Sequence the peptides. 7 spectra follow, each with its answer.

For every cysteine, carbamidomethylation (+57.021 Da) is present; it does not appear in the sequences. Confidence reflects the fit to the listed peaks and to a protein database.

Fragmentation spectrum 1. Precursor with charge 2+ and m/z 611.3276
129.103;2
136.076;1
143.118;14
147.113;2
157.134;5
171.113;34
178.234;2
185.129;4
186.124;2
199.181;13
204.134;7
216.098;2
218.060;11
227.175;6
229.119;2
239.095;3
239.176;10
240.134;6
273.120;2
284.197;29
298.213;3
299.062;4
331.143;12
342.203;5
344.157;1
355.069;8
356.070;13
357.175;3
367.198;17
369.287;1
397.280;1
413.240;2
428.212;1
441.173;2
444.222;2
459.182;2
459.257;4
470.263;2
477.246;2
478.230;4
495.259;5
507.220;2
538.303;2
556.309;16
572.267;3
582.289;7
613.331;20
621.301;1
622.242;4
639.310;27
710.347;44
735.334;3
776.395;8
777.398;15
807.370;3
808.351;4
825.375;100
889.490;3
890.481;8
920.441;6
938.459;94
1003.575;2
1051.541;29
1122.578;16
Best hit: VAILDAGSQYGK [99%]
PTMs: none; Precursor mass error: +0.4 ppm
Assignments:
y1-H2O	129.103
immonium Y	136.076
a2	143.118
y1	147.113
int. AI-CO	157.134
b2	171.113
int. AI	185.129
y2-H2O	186.124
int. IL-CO	199.181
y2	204.134
int. SQ	216.098
int. IL	227.175
int. LD	229.119
int. GSQ	273.120
b3	284.197
int. AIL	298.213
int. ILD	342.203
int. AGSQ	344.157
int. LDAG	357.175
y3	367.198
a4	369.287
b4	397.280
int. AILD	413.240
y4-H2O	477.246
y4-NH3	478.230
y4	495.259
y5	582.289
y6-H2O	621.301
y6	639.310
y7	710.347
y8-H2O	807.370
y8-NH3	808.351
y8	825.375
y9-H2O	920.441
y9	938.459
y10	1051.541
y11	1122.578

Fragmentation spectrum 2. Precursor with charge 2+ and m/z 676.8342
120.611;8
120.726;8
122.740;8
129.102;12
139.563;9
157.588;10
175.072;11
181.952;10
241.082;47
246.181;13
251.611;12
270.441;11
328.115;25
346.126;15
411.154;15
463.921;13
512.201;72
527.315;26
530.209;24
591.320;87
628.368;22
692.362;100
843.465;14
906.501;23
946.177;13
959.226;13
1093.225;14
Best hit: [+42.0106]-TDSTTITPTM[+15.9949]VK [90%]
PTMs: acetylation on the N-terminus and oxidation on M10; Precursor mass error: -0.2 ppm
Assignments:
y1-H2O	129.102
b2-H2O	241.082
y2	246.181
b3-H2O	328.115
b3	346.126
b5-H2O	530.209
y5	591.320
y6-CH4SO	628.368
y6	692.362
y8	906.501

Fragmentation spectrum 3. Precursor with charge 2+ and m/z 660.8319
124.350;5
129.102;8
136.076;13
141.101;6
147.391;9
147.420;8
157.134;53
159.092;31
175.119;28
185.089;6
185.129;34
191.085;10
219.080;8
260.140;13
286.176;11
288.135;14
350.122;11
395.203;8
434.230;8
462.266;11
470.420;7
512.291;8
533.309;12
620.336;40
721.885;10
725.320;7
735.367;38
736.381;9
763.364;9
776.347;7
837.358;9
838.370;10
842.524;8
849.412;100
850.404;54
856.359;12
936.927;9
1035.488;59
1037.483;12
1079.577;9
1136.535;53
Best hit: ALTWNDSASSLR [99%]
PTMs: none; Precursor mass error: +1.7 ppm
Assignments:
a2	157.134
immonium W	159.092
y1	175.119
b2	185.129
int. TW-CO	260.140
b3	286.176
int. TW	288.135
y4	462.266
y5	533.309
y6	620.336
y7	735.367
y8	849.412
y9	1035.488
y10	1136.535

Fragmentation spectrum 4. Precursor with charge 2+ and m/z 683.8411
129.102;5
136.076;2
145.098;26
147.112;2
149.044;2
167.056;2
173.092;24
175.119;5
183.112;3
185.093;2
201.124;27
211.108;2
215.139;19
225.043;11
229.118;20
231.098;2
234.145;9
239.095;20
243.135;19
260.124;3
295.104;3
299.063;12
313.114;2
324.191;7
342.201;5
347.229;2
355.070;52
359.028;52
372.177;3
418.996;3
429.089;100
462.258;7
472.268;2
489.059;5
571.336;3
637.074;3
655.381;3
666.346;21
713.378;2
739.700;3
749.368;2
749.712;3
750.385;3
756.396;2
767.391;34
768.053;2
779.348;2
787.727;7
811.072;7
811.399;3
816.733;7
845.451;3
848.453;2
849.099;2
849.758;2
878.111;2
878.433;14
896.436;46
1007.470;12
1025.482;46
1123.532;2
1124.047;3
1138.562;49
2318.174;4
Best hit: EVLEETGFDISK [99%]
PTMs: none; Precursor mass error: +0.9 ppm
Assignments:
y1-H2O	129.102
y1	147.112
a2	201.124
b2-H2O	211.108
int. LE-CO	215.139
b2	229.118
int. ET	231.098
y2	234.145
int. LE	243.135
b3-H2O	324.191
b3	342.201
y3	347.229
int. LEE	372.177
y4	462.258
y6	666.346
y7	767.391
y8-H2O	878.433
y8	896.436
y9-H2O	1007.470
y9	1025.482
y10	1138.562

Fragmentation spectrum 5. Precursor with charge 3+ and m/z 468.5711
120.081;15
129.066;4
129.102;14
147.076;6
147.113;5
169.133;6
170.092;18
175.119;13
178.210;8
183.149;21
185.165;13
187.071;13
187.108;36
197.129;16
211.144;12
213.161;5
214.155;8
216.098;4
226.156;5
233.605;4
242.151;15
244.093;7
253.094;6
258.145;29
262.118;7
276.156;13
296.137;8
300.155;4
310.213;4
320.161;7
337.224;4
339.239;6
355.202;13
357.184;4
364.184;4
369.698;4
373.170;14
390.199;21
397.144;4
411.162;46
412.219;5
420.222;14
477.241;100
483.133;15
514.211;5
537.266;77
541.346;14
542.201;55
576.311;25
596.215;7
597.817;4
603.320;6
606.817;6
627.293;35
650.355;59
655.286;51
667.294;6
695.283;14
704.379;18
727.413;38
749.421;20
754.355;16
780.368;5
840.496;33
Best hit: SAHDMIVIFNEK [99%]
PTMs: none; Precursor mass error: -0.0 ppm
Assignments:
immonium F	120.081
y1-H2O	129.102
y1	147.113
y2-H2O	258.145
y2	276.156
b3	296.137
y3-NH3	373.170
y3	390.199
b4	411.162
a5	514.211
y4	537.266
b5	542.201
a6	627.293
y5	650.355
b6	655.286
y6	749.421
b7	754.355

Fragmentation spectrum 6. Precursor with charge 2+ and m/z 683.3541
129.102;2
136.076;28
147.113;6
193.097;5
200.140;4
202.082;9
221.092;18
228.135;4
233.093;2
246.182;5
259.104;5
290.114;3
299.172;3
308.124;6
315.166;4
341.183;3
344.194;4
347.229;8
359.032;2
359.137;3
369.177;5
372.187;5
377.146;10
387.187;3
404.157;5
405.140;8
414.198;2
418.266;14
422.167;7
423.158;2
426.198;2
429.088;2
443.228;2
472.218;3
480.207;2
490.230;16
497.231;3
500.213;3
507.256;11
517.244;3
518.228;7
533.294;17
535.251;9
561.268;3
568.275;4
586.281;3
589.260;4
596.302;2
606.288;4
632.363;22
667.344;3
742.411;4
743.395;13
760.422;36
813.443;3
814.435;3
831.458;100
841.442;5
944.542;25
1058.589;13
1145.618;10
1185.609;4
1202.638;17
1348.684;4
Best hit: YGSNLAQVDATVK [99%]
PTMs: none; Precursor mass error: +0.0 ppm
Assignments:
y1-H2O	129.102
immonium Y	136.076
y1	147.113
a2	193.097
int. NL-CO	200.140
int. SN	202.082
b2	221.092
int. NL	228.135
y2	246.182
int. GSN	259.104
b3-H2O	290.114
int. NLA	299.172
b3	308.124
int. SNL	315.166
y3	347.229
int. GSNL	372.187
int. VDAT	387.187
b4-H2O	404.157
b4-NH3	405.140
int. AQVD	414.198
y4	418.266
b4	422.167
a5	507.256
b5-H2O	517.244
b5-NH3	518.228
y5	533.294
b5	535.251
b6-NH3	589.260
b6	606.288
y6	632.363
y7-H2O	742.411
y7-NH3	743.395
y7	760.422
y8-H2O	813.443
y8-NH3	814.435
y8	831.458
y9	944.542
y10	1058.589
y11	1145.618
y12-NH3	1185.609
y12	1202.638

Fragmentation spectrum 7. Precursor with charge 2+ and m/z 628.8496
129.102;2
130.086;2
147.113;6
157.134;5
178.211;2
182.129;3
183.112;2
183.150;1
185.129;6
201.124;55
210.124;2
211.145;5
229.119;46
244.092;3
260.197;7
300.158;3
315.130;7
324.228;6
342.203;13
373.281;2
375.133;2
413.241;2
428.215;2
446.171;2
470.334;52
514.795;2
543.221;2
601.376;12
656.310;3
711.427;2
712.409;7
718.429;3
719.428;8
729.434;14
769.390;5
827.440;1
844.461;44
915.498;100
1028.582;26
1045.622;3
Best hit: DLIADQMPLLK [99%]
PTMs: none; Precursor mass error: +0.0 ppm
Assignments:
y1-H2O	129.102
y1-NH3	130.086
y1	147.113
int. IA-CO	157.134
int. PL-CO	183.150
int. IA	185.129
a2	201.124
int. PL	211.145
b2	229.119
int. DQ	244.092
y2	260.197
int. IAD	300.158
int. ADQ	315.130
int. PLL	324.228
b3	342.203
y3	373.281
int. DQM	375.133
b4	413.241
int. IADQ	428.215
int. ADQM	446.171
y4	470.334
y9(2+)	514.795
y5	601.376
y6-NH3	712.409
y6	729.434
y7-NH3	827.440
y7	844.461
y8	915.498
y9	1028.582

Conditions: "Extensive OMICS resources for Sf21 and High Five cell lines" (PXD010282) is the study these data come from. The study's record names Spodoptera frugiperda and Trichoplusia ni. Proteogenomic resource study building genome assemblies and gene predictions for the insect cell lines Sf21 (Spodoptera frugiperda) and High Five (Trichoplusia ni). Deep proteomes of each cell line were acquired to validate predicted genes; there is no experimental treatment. Digest: trypsin. Peaks come from MaxQuant's processed lists, in which most multiply charged fragments are given as 1+.